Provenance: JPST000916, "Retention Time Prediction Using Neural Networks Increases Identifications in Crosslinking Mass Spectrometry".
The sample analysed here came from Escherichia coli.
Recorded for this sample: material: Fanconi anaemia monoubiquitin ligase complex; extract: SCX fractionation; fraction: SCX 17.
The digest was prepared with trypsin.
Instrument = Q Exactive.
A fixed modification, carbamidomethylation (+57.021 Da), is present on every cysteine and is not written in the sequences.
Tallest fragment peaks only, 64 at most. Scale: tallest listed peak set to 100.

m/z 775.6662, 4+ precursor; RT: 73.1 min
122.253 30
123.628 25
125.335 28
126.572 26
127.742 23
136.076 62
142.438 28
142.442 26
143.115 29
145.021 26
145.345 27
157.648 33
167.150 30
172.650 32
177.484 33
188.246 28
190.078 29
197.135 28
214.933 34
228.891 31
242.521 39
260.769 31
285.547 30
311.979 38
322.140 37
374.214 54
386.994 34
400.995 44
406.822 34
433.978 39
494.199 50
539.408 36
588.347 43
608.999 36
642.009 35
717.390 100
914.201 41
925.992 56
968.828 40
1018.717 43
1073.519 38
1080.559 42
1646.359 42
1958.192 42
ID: FVNILM(+15.99)VDGKKSTAESIVYSALETLAQR, uncertain, 60%
Matched peaks:
136.08 → imm. Y
374.21 → y(3)
588.35 → y(5)
717.39 → y(6)